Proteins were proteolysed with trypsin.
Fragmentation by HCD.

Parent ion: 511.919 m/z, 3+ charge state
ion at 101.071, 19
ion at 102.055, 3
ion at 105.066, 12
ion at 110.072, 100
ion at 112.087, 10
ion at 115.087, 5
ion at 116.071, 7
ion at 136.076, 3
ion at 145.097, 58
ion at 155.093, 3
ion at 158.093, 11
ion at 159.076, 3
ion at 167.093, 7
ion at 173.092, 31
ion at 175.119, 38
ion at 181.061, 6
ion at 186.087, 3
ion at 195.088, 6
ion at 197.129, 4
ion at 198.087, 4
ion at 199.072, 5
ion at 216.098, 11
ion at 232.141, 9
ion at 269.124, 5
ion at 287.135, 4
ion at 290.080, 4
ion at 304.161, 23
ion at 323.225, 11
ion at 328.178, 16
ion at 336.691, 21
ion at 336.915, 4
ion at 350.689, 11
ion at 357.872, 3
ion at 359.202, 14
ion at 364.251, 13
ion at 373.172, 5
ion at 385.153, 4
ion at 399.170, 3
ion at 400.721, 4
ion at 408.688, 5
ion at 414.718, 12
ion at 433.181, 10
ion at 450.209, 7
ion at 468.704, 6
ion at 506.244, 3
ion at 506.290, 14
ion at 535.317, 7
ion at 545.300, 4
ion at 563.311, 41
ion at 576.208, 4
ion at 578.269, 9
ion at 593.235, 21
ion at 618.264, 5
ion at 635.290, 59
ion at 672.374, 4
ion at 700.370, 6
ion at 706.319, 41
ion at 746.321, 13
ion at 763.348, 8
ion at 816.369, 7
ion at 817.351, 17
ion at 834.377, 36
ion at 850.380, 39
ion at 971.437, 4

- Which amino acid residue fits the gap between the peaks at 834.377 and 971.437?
  The gap equals 137.060 and corresponds to histidine (H), which has a residue mass of 137.059.

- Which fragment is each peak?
  immonium Q at 101.071, immonium E at 102.055, immonium H at 110.072, immonium R-NH3 at 112.087, y1-NH3 at 158.093, int(GH-CO) at 167.093, y1 at 175.119, int(GH) at 195.088, y2-NH3 at 287.135, int(C(+57.02)E) at 290.080, y2 at 304.161, b4²⁺ at 350.689, a1 at 364.251, y6-H2O²⁺ at 408.688, b5²⁺ at 414.718, prec-NH3³⁺ at 506.244, b2 at 506.290, a3 at 535.317, b3-H2O at 545.300, b3 at 563.311, y4-NH3 at 576.208, y4 at 593.235, a4 at 672.374, b4 at 700.370, y5 at 706.319, y6-H2O at 816.369, y6-NH3 at 817.351, y6 at 834.377, y7 at 971.437

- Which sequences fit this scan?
  (+304.21)-SNGHQLC(+57.02)EER
Estimated probability: 0.99

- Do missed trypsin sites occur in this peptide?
  No missed cleavages.

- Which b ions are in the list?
  b2, b3, b4 and b5.